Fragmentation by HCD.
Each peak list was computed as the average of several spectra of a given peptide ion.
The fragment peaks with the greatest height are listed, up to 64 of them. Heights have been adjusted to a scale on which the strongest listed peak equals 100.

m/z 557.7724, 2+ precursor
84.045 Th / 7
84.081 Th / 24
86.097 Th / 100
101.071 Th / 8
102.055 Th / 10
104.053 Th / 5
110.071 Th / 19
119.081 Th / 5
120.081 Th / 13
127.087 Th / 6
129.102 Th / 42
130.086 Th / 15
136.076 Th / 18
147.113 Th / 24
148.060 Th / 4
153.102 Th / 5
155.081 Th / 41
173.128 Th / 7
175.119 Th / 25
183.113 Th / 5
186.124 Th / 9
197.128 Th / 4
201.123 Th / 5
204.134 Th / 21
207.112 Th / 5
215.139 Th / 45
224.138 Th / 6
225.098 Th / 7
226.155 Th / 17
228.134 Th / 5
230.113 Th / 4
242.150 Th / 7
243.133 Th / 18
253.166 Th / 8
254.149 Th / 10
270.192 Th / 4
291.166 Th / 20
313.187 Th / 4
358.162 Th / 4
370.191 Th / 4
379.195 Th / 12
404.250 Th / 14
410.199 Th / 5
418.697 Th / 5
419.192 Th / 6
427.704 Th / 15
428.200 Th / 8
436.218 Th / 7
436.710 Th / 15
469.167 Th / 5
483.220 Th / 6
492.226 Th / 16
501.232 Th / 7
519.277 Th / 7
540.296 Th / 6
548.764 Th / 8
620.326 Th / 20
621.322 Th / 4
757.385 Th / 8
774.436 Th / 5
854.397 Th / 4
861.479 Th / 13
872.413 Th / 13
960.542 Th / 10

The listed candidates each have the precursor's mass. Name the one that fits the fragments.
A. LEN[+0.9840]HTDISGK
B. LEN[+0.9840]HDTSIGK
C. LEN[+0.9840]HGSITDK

Answer: A
Matched b and y ions by option: 13 for A, 11 for B and 9 for C.

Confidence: near certain
Fragment annotation: 147.113 y1+; 204.134 y2+; 291.166 y3+; 404.250 y4+; 519.277 y5+; 620.326 y6+; 757.385 y7+; 379.195 y7++; 872.413 y8+; 436.710 y8++; 501.232 y9++; 243.133 b2+; 358.162 b3+; 129.102 y1-H2O+; 130.086 y1-NH3+; 186.124 y2-H2O+; 370.191 y7-H2O++; 854.397 y8-H2O+; 427.704 y8-H2O++; 428.200 y8-NH3++; 492.226 y9-H2O++; 215.139 a2+; 548.764 parent-H2O++; 173.128 int IS-CO; 183.113 int IS-H2O; 201.123 int IS; 469.167 int N[+0.9840]HTD; 84.045 immonium E-H2O; 84.081 immonium K-NH3; 86.097 immonium L/I; 102.055 immonium E; 110.071 immonium H; 621.322 y6+ 13C